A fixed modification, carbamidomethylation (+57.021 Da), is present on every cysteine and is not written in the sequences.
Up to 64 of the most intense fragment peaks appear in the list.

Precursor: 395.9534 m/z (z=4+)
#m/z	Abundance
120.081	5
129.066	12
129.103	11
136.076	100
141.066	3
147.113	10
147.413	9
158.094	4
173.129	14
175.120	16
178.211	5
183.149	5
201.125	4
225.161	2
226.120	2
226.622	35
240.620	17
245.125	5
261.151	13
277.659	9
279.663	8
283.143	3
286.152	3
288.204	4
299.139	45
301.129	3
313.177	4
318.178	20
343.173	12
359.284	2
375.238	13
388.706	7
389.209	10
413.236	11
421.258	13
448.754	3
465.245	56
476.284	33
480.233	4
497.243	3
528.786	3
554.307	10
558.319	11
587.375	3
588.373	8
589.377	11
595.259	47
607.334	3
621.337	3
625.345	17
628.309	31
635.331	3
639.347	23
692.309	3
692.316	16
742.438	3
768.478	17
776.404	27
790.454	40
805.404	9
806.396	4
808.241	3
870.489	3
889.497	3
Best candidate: REGHDPLHYTISR
Posterior probability: 0.99
PTMs: none
Molecular formula: C68H105N23O21
Peaks accounted for:
136.076: imm. Y
158.094: y1-NH3
175.120: y1
240.620: b4 2+
245.125: y2-NH3
286.152: b2
343.173: b3
375.238: y3
388.706: y6 2+
476.284: y4
480.233: b4
595.259: b5
621.337: y5-H2O
639.347: y5
692.309: b6
776.404: y6
805.404: b7
889.497: y7

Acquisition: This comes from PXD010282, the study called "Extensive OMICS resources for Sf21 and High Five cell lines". Species in the dataset: Spodoptera frugiperda and Trichoplusia ni. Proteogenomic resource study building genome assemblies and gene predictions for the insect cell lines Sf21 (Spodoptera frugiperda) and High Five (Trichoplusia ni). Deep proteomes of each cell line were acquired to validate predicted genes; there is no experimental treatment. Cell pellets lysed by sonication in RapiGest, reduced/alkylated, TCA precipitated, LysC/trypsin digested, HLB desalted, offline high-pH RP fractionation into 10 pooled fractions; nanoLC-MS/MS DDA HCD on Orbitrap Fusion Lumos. Conditions of this sample: strain: High Five; material: cells; extract: tryptic peptides, high pH reversed-phase prefractionated; method: MaxQuant Andromeda peak list, HCD FTMS. Digestion enzyme: trypsin. Fragment m/z values are singly charged equivalents where a charge could be assigned, and as recorded otherwise.